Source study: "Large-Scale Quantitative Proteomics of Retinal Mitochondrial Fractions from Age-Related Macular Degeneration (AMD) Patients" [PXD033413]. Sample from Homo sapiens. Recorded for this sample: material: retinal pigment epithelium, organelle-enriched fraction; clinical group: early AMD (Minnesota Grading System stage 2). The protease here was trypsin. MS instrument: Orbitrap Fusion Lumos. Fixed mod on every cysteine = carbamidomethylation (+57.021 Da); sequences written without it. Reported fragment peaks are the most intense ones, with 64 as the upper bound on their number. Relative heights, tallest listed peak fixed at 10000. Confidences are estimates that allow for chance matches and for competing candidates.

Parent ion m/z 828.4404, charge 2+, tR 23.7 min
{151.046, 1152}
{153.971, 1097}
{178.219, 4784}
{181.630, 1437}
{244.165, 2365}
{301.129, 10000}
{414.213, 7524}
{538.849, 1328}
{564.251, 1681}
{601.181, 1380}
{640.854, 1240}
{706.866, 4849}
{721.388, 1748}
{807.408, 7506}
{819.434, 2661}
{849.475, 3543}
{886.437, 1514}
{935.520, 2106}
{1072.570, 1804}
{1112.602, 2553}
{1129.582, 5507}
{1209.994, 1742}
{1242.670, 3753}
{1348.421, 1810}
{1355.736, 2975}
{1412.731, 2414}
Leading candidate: YHLLGHKPSQHNPK
Chance of being right: 99%
Next best: none found
Mods: none; Precursor error: -1.8 ppm; Share of listed intensity explained: 75%; Backbone bonds with an ion: 7 of 13; Source protein: Ubiquitin carboxyl-terminal hydrolase 30 (USP30, Q70CQ3); Organism: Homo sapiens; Precursor neutral mass: 1654.866 Da
Peak assignments:
244.165 y2
301.129 b2
414.213 b3
564.251 internal PSQHN
706.866 b12^2+
721.388 b6
807.408 y7
819.434 precursor-H2O^2+
849.475 b7
935.520 y8
1072.570 y9
1129.582 y10
1242.670 y11
1355.736 y12
1412.731 b12